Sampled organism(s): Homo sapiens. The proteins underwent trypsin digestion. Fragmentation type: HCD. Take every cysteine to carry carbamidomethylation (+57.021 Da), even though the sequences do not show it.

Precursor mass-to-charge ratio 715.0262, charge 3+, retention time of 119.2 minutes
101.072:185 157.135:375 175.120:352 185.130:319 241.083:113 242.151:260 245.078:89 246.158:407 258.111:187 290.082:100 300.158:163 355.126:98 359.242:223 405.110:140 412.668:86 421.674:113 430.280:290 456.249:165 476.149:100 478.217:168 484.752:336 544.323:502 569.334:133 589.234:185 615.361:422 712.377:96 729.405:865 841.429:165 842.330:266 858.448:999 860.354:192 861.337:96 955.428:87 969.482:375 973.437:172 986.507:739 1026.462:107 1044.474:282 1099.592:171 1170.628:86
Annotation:
ion	m/z
y(1)	175.12
y(2)	246.16
y(3)	359.24
y(4)	430.28
y(5)	544.32
y(6)	615.36
y(7)	729.41
y(8)	858.45
y(9)	986.51
y(10)	1099.59
y(11)	1170.63
b(2)	185.13
b(3)	300.16
b(5)	589.23
b(8)	860.35
b(9)	973.44
b(10)	1044.47
y(7)-NH3	712.38
y(8)-NH3	841.43
y(9)-NH3	969.48
y(9)-H2O++	484.75
b(9)-H2O	955.43
b(10)-H2O	1026.46
a(2)	157.14
int. IQ	242.15
int. DQ(+0.98)	245.08
int. QE	258.11
int. Q(+0.98)C	290.08
int. DQ(+0.98)C	405.11
int. PSSLA	456.25
int. ADQ(+0.98)C	476.15
int. PSSLAI	569.33
immonium Q	101.07
Proposed sequence: IADQ(+0.98)CPSSLAIQENANALAR (prob. 0.99)
Modifications: deamidation on Q4 | Theoretical neutral mass: 2142.0375 Da | Intensity explained: 91% | Protein: Fructose-bisphosphate aldolase B (ALDOB, P05062) | Position in protein: 154-173 | Precursor neutral mass: 2142.057 Da